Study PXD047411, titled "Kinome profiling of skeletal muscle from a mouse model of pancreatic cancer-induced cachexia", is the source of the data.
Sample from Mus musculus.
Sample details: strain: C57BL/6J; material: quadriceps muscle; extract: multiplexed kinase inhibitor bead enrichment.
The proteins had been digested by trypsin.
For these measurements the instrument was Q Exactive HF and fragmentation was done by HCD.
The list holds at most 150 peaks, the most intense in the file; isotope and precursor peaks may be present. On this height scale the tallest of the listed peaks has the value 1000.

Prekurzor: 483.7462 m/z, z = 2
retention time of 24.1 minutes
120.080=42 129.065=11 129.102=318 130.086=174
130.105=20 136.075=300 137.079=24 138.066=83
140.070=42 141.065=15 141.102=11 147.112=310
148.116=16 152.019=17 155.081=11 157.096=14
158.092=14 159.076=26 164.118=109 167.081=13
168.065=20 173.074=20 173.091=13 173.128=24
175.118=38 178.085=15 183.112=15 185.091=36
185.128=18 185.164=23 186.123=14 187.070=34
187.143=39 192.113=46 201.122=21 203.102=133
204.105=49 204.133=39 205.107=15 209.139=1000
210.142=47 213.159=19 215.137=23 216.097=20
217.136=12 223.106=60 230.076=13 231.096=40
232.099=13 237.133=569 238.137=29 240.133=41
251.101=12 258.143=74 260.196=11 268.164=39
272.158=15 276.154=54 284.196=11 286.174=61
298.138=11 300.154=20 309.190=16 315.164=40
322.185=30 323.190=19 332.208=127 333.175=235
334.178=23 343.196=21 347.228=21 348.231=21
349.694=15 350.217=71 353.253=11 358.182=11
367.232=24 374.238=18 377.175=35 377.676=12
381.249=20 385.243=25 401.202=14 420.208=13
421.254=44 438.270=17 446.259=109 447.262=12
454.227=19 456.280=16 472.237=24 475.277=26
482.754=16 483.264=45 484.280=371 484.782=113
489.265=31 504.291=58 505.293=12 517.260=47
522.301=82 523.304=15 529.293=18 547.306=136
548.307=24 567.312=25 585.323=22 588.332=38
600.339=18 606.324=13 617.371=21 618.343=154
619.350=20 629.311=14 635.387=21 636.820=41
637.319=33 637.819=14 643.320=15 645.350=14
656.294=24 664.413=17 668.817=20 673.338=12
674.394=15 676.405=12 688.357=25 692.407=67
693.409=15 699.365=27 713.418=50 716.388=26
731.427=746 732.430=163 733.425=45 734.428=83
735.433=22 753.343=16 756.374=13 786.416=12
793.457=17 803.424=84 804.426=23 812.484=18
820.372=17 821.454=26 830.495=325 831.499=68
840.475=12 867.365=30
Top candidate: YSQVDNLK, 0.99
PTMs: none
Molecular formula: C42H67N11O15
Error: -4.1 ppm
Explained intensity: 17%
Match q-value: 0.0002
Protein's organism: Mus musculus
Neutral mass: 965.478 Da
Annotation:
| m/z | ion |
|---|---|
| 129.102 | y1-H2O+ |
| 130.086 | y1-NH3+ |
| 130.105 | y1-H2O+ isotope |
| 136.075 | immonium Y |
| 137.079 | immonium Y isotope |
| 147.112 | y1+ |
| 148.116 | y1+ isotope |
| 223.106 | a2+ |
| 251.101 | b2+ |
| 260.196 | y2+ |
| 349.694 | y6-H2O++ |
| 374.238 | y3+ |
| 472.237 | y4-NH3+ |
| 489.265 | y4+ |
| 588.332 | y5+ |
| 699.365 | y6-NH3+ |
| 716.388 | y6+ |
| 803.424 | y7+ |
| 804.426 | y7+ isotope |
| 820.372 | b7+ |
Apparently also in the isolation window: HVLATLGEK (2+), giving b2+ 237.133, y2+ 276.154, y3+ 333.175, b3+ 350.217, b4+ 421.254, y4+ 446.259, b5+ 522.301, y5+ 547.306, y6+ 618.343, b6+ 635.387, b7+ 692.407, y7+ 731.427, y8+ 830.495